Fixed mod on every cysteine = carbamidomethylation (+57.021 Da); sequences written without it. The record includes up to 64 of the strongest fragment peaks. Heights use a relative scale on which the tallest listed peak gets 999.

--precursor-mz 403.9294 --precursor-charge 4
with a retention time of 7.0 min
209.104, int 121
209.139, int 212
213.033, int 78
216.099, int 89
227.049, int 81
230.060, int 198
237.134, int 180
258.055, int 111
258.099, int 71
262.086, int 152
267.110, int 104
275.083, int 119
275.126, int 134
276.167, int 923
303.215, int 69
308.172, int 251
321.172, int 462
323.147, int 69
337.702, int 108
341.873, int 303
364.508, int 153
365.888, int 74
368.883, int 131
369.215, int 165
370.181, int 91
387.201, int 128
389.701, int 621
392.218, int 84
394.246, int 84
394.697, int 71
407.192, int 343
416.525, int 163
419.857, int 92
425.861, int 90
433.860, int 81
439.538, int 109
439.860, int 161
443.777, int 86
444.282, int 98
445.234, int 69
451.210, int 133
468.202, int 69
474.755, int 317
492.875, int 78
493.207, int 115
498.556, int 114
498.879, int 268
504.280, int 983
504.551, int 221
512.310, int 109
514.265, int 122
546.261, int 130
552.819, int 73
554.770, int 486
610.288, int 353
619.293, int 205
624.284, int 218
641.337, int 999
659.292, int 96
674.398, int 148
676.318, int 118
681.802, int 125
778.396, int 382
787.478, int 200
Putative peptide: TCNECK(+42.01)HHVETR (0.99)
Elemental formula: C63H101N23O23S2
Calculated mass: 1611.6882 Da
Mass error: +0.2 ppm
Share of listed intensity explained: 60%
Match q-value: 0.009
Cleavage: one end was not made by the enzyme
Ion assignments: 276.167 [y2]; 504.280 [y4]; 641.337 [y5]; 321.172 [y5^2+]; 778.396 [y6]; 389.701 [y6^2+]; 474.755 [y7^2+]; 554.770 [y8^2+]; 370.181 [y8^3+]; 619.293 [y9^2+]; 676.318 [y10^2+]; 451.210 [y10^3+]; 504.551 [y11^3+]; 262.086 [b2]; 387.201 [y3-H2O]; 546.261 [y8-NH3^2+]; 610.288 [y9-H2O^2+]; 209.139 [int HV-CO]; 237.134 [int HV]; 275.083 [int CN]; 275.126 [int HH]; 308.172 [int K(+42.01)H]; 445.234 [int K(+42.01)HH]; 468.202 [int CK(+42.01)H]

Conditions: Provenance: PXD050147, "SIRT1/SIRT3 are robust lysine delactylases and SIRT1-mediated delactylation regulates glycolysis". The sample was obtained from Homo sapiens. Recorded for this sample: strain: HepG2; material: cells; health: hepatoblastoma; genotype: wild type; extract: lysine acetylation peptide enrichment (pan anti-Kac). Proteolytic enzyme: trypsin. MS2 spectra: HCD, acquired on Q Exactive HF.